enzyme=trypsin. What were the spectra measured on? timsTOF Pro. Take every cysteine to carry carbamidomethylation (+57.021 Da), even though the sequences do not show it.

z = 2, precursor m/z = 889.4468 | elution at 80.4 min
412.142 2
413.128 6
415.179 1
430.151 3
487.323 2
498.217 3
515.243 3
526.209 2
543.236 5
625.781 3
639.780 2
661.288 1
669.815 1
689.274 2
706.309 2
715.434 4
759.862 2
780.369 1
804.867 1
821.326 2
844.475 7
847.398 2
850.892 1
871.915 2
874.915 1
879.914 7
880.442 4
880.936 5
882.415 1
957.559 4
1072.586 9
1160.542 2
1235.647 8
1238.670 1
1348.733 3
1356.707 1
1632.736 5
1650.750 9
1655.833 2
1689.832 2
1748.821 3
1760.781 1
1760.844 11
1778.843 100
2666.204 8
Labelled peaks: 1072.586 y_9, 1235.647 y_10, 844.475 y_7, 413.128 b_4-NH3, 543.236 b_5, 880.936 precursor-NH3²⁺, 957.559 y_8, 715.434 y_6, 880.442 precursor-H2O²⁺, 515.243 a_5, 430.151 b_4, 1348.733 y_11, 412.142 b_4-H2O, 821.326 b_7, 487.323 y_4, 526.209 b_5-NH3, 689.274 b_6-NH3, 415.179 internal DADI
Possible peptides:
1. QDADIYDLEVEQVLK (prob. 0.99)
Molecular formula: C78H124N18O29; Theoretical neutral mass: 1776.8782 Da; Backbone bonds with an ion: 7 of 14